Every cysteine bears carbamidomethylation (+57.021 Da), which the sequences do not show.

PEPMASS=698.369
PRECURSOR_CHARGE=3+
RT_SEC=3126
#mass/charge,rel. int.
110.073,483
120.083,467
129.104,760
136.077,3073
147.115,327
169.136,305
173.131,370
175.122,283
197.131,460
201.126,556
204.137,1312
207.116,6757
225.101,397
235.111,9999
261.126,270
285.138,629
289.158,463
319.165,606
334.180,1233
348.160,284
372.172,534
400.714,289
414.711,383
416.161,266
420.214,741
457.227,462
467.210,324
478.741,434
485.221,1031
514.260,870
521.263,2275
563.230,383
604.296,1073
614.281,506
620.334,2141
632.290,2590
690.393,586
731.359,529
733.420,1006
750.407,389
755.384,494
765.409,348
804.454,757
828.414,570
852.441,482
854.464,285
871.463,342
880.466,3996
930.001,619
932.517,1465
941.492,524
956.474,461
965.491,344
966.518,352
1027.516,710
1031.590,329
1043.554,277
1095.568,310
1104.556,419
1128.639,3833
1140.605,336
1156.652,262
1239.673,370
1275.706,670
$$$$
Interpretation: AYVPYSHFPVGAALVTTDGK
Match probability: 0.99
Formula: C98H145N23O28; Backbone bonds with an ion: 15 of 19; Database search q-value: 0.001; Protein match: Cytidine deaminase (RAK27_04845, A0AAW9JZB8); Position in protein: 22-41; Organism: Carnobacterium maltaromaticum; Measured neutral mass: 2092.085 Da; Cleavage: one end was not made by the enzyme; Stretches of unproven order: A1-Y2, P4-Y5, S6-H7, G11-A12
Assignments: y1 +K = 147.115; y2 +G = 204.137; y3 +D = 319.165; y4 +T = 420.214; y5 +T = 521.263; y6 +V = 620.334; y7 +L = 733.420; y8 +A = 804.454; y10 +GA = 932.517; y11 +V = 1031.590; y12 +P = 1128.639; y13 +F = 1275.706; y15 2+ +SH = 750.407; y17 2+ +PY = 880.466; y18 2+ +V = 930.001; b2 +AY = 235.111; b3 +V = 334.180; y1-H2O = 129.104; y17-H2O 2+ = 871.463; a2 = 207.116; internal VP-CO = 169.136; internal VT-CO = 173.131; internal VP = 197.131; internal VT = 201.126; internal SH = 225.101; internal PY = 261.126; internal HF = 285.138; internal PYS = 348.160; internal SHF = 372.172; internal PYSH = 485.221; internal PYSHF = 632.290; imm(H) = 110.073; imm(F) = 120.083; imm(Y) = 136.077

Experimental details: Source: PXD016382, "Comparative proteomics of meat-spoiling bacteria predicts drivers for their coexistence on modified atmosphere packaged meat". Conditions of this sample: material: bacterial cells; medium: meat simulation medium; time: exponential growth phase. The protease used was trypsin. The measurements used Q Exactive HF-X as the mass spectrometer and HCD for fragmentation.